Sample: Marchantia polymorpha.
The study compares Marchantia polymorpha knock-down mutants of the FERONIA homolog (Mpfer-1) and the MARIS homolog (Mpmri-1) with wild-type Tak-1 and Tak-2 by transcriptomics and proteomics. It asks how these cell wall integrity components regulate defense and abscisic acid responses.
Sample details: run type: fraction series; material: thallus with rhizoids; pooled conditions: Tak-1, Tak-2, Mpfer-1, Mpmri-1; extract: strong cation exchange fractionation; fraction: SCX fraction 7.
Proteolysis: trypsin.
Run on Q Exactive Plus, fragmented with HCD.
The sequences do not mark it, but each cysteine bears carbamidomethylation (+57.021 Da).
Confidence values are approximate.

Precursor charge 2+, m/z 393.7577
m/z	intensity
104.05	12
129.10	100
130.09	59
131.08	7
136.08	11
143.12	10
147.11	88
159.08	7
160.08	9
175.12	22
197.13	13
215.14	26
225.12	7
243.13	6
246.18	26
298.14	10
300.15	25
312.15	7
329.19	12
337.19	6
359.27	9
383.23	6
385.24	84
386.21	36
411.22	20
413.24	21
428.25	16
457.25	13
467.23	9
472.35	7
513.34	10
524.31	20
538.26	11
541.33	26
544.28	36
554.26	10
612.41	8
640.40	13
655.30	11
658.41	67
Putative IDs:
#1 KGEILVK	near certain
Mods: none
Chemical formula: C36H67N9O10
Calculated mass: 785.5011 Da
Precursor mass error: -0.3 ppm
Matched intensity: 72%
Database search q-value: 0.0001
Observed mass: 785.501 Da
Matched peaks: [(129.10, "y1-18"), (130.09, "y1-17"), (147.11, "y1"), (215.14, "int. EI-28"), (225.12, "int. EI-18"), (243.13, "int. EI"), (246.18, "y2"), (298.14, "b3-17"), (300.15, "int. GEI"), (359.27, "y3"), (385.24, "prec-17^2"), (411.22, "b4-17"), (413.24, "int. GEIL"), (428.25, "b4"), (472.35, "y4"), (513.34, "a5"), (524.31, "b5-17"), (541.33, "b5"), (612.41, "a6"), (640.40, "b6"), (658.41, "y6")]